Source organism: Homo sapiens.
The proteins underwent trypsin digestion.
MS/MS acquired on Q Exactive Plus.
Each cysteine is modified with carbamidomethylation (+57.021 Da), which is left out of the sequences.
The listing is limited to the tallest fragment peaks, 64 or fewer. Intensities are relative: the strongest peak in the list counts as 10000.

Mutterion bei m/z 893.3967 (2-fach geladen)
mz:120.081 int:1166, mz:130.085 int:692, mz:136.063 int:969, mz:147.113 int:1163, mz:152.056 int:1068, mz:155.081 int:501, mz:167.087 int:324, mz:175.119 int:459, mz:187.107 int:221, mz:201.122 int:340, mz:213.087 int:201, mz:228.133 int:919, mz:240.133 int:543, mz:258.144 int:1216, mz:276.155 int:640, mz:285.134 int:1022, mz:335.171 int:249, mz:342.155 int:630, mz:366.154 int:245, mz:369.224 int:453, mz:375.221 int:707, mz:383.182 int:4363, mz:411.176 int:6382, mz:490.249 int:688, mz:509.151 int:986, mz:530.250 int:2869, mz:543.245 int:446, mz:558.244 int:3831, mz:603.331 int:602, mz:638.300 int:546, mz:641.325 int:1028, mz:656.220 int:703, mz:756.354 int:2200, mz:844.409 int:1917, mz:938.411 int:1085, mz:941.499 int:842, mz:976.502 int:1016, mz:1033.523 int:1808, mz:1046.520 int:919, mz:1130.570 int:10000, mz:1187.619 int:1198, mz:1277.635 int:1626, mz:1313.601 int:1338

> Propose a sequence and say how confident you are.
{"S[+79.9663]FGHFPGPEFLDVEK": 0.99}

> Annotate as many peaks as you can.
* 147.113 = y1+
* 276.155 = y2+
* 375.221 = y3+
* 490.249 = y4+
* 603.331 = y5+
* 976.502 = y8+
* 1033.523 = y9+
* 1130.570 = y10+
* 1277.635 = y11+
* 509.151 = b4+
* 656.220 = b5+
* 130.085 = y1-NH3+
* 258.144 = y2-H2O+
* 411.176 = b4-H3PO4+
* 558.244 = b5-H3PO4+
* 938.411 = b9-H3PO4+
* 543.245 = b10-H3PO4++
* 1313.601 = b12-H3PO4+
* 844.409 = prec-H3PO4++
* 155.081 = PG internal
* 285.134 = HF internal
* 342.155 = FGH internal
* 641.325 = PGPEFL internal
* 120.081 = imm(F)

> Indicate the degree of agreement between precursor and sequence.
The theoretical value, m/z 893.3978, yields a relative error of -1.3 ppm.

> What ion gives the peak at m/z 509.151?
Assignment for m/z 509.151: b4+, i.e. the first 4 residues (SFGH), charge 1+.

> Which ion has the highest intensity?
The identity of the m/z 1130.570 peak is y10+: the last 10 residues (PGPEFLDVEK), charge 1+.